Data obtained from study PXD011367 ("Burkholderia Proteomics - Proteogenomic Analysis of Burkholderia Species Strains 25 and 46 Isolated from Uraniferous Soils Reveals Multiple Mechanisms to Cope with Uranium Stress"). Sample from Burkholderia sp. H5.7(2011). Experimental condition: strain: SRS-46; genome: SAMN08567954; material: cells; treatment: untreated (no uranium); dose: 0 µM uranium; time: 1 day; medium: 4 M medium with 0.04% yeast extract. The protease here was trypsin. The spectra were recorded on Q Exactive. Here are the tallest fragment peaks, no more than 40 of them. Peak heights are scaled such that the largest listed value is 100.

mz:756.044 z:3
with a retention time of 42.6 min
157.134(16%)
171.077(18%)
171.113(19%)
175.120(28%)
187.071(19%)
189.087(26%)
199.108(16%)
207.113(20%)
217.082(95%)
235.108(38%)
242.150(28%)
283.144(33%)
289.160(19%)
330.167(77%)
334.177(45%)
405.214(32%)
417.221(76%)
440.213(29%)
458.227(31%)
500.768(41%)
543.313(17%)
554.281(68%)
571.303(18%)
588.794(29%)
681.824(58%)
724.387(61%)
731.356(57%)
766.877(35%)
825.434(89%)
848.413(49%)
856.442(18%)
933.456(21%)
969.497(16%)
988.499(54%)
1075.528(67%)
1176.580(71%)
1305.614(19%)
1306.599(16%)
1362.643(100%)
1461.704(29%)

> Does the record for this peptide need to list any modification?
No, none to report.

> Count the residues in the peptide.
Peptide length = 22 residues.

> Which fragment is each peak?
m/z 175.120: y1
m/z 289.160: y2
m/z 417.221: y4
m/z 554.281: y5
m/z 724.387: y7
m/z 825.434: y8
m/z 988.499: y9
m/z 1075.528: y10
m/z 1176.580: y11
m/z 588.794: y11(2+)
m/z 1305.614: y12
m/z 1362.643: y13
m/z 681.824: y13(2+)
m/z 1461.704: y14
m/z 731.356: y14(2+)
m/z 766.877: y15(2+)
m/z 848.413: y16(2+)
m/z 933.456: y18(2+)
m/z 217.082: b2
m/z 330.167: b3
m/z 458.227: b5
m/z 571.303: b6
m/z 440.213: b5-H2O
m/z 189.087: a2
m/z 543.313: a6
m/z 171.113: GL internal
m/z 187.071: GE internal
m/z 207.113: YA-CO internal
m/z 235.108: YA internal
m/z 242.150: LAG internal
m/z 334.177: GLY internal
m/z 405.214: AGLY internal

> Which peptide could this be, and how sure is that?
1) TDLAGLYAVGETSYTGLHGANR: 0.99

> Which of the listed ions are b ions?
b2, b3, b5 and b6.

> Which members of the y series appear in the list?
y1, y2, y4, y5, y7, y8, y9, y10, y11, y12, y13, y14, y15, y16 and y18.

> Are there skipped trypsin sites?
Missed cleavages: none.

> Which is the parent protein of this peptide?
L-aspartate oxidase (DPR02_03045, A0AAQ0FI22, Burkholderia cepacia), residues 356 to 377; it is shared, with other genes numbering 9.